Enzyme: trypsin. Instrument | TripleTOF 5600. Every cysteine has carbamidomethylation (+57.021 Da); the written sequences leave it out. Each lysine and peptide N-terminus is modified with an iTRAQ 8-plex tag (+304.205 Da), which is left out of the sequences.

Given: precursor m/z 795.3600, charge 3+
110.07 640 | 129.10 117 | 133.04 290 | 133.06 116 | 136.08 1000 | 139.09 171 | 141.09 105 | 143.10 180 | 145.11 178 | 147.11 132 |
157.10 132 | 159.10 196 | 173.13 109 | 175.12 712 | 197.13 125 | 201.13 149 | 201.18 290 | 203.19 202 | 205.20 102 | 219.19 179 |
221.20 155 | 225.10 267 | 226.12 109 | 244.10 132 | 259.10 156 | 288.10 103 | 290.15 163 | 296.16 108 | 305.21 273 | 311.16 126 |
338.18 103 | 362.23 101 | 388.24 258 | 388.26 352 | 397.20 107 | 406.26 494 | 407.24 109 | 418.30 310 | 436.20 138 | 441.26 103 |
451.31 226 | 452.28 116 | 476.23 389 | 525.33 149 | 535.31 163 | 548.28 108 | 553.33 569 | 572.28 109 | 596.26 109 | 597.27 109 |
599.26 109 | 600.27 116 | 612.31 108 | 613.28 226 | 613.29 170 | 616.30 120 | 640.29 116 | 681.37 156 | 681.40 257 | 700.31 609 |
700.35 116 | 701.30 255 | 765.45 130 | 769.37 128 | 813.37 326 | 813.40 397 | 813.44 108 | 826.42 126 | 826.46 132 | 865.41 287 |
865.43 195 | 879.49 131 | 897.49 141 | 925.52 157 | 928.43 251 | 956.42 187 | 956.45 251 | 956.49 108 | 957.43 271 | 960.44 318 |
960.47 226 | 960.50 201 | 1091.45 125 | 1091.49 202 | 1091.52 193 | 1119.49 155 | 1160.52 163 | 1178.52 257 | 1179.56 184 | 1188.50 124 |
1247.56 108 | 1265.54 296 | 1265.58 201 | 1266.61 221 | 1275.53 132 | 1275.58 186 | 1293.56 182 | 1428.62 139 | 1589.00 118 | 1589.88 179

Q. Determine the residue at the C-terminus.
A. Arginine (R)

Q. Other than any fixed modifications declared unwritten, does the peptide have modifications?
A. No, none to report.

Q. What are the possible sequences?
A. TFQDCYSSMFLSHWDR (prob. 99%)

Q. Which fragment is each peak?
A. imm. Y = 136.08 | y5 = 700.31 | b2 = 553.33 | b1 = 406.26 | y6 = 813.40 | y3 = 476.23 | y9 = 1178.52 | b5 = 956.45 | y4 = 613.28 | y7 = 960.47 | y10 = 1265.58 | y8 = 1091.52 | b8-H2O = 1275.58 | b8 = 1293.56 | y2 = 290.15 | b2-H2O = 535.31 | y9-H2O = 1160.52 | b6 = 1119.49 | a2 = 525.33 | y11 = 1428.62 | y4-NH3 = 596.26 | y10-H2O = 1247.56 | internal-LSH = 338.18

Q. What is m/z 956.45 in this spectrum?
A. The ion at m/z 956.45 is b5, corresponding to the first 5 residues (TFQDC), charge 1+.

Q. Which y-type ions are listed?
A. y2, y3, y4, y5, y6, y7, y8, y9, y10 and y11.

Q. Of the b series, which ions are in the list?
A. b1, b2, b5, b6 and b8.